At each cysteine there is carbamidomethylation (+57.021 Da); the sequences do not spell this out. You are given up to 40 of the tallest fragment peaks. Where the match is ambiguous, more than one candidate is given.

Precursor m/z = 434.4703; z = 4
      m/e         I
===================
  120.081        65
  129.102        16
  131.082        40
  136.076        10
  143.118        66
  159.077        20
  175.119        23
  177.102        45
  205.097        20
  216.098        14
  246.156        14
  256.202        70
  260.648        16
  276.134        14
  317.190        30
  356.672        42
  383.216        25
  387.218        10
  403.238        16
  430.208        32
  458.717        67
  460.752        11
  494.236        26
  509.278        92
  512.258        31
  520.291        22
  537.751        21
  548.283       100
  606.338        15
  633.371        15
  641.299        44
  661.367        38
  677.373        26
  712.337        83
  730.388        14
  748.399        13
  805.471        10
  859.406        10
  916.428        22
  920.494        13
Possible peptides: {"YRDLLSAGFAEEHAR": "almost certain, 99%"}
Mods: none
Molecular formula: C76H115N23O24
Monoisotopic mass: 1733.8485 Da
Precursor error: +2.0 ppm
Matched intensity: 69%
Backbone bonds with an ion: 11 of 14
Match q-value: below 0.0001
Measured neutral mass: 1733.852 Da
Explained peaks: 120.081: immonium F; 131.082: int(SA-CO); 136.076: immonium Y; 159.077: int(SA); 175.119: y1; 177.102: int(GF-CO); 205.097: int(GF); 216.098: int(SAG); 246.156: y2; 276.134: int(AGF); 356.672: y6++; 383.216: y3; 430.208: y7++; 458.717: y8++; 494.236: y9++; 512.258: y4; 520.291: a4; 537.751: y10++; 548.283: b4; 633.371: a5; 641.299: y5; 661.367: b5; 712.337: y6; 730.388: b6-H2O; 748.399: b6; 859.406: y7; 916.428: y8

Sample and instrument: Recorded for this sample: organism: Synechococcus; treatment: cyanophage infection. The proteins were cleaved with trypsin. Run on Q Exactive, fragmented with HCD.